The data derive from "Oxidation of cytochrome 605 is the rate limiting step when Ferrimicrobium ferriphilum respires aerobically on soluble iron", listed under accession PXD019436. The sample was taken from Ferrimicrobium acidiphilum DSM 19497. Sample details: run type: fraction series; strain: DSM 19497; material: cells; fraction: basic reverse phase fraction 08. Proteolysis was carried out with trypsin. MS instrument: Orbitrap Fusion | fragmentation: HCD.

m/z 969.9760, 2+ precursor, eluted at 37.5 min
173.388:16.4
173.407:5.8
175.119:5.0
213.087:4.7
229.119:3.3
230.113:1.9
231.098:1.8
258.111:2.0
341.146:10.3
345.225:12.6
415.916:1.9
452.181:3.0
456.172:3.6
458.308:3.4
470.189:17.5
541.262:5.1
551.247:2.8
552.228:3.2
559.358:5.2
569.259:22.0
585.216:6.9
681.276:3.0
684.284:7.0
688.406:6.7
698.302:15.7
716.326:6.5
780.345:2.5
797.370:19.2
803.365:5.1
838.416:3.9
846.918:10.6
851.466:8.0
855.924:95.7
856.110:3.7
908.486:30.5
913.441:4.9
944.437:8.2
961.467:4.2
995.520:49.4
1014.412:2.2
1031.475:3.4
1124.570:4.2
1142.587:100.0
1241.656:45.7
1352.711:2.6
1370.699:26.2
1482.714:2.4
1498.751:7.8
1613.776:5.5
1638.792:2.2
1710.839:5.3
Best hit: IDPDQEVFSGYETIAVR
Reliability: firm
Not ruled out: none close
Mods: none | Elemental formula: C86H131N21O30 | Calculated mass: 1937.9371 Da | Precursor error: +0.2 ppm | Explained intensity: 90% | Bond coverage: 15 of 16 | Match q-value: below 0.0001 | Species: Ferrimicrobium acidiphilum | Observed mass: 1937.937 Da | Cleavage: one end was not made by the enzyme | Order not fixed by the main ion series: A15-V16
Fragment ions: 175.119: y1 | 345.225: y3 | 458.308: y4 | 559.358: y5 | 688.406: y6 | 851.466: y7 | 908.486: y8 | 995.520: y9 | 1142.587: y10 | 1241.656: y11 | 1370.699: y12 | 1498.751: y13 | 1613.776: y14 | 1710.839: y15 | 855.924: y15²⁺ | 913.441: y16²⁺ | 229.119: b2 | 569.259: b5 | 698.302: b6 | 797.370: b7 | 944.437: b8 | 1031.475: b9 | 1124.570: y10-H2O | 846.918: y15-H2O²⁺ | 551.247: b5-H2O | 552.228: b5-NH3 | 681.276: b6-NH3 | 780.345: b7-NH3 | 541.262: a5 | 961.467: p-NH3²⁺ | 213.087: DP internal | 230.113: QE-CO internal | 231.098: ET internal | 258.111: QE internal | 341.146: PDQ internal | 456.172: DPDQ internal | 470.189: PDQE internal | 716.326: PDQEVF internal